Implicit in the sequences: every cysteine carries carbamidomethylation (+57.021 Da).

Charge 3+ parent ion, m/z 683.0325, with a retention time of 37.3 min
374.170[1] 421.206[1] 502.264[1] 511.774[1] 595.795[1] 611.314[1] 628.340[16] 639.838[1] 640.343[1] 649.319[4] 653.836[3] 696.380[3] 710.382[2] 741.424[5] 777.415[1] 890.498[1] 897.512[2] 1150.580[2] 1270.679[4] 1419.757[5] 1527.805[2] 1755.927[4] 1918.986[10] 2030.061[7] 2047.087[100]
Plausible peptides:
#1 KYEVEKPFEGVLPNLER (prob. 99%)
Molecular formula: C94H147N23O28
From protein: UvrABC system protein A (uvrA, A0A0H3CB72)
Protein positions: 375-391
Marked peaks: 374.17 is internal PFE, 421.21 is b3, 502.26 is b4-H2O, 595.80 is b10-NH3++, 611.31 is y5-NH3, 628.34 is y5, 649.32 is b5, 653.84 is b11++, 710.38 is b12++, 741.42 is y6, 777.42 is b6, 897.51 is y8, 1150.58 is b9, 1270.68 is y11, 1419.76 is b12, 1527.81 is y13, 1755.93 is y15, 1918.99 is y16, 2047.09 is parent

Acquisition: Species sampled: Caulobacter vibrioides NA1000. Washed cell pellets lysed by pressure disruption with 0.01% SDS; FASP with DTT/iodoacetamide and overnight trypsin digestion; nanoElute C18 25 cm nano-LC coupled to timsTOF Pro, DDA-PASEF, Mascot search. Digestion protease: trypsin. Instrument used: timsTOF Pro.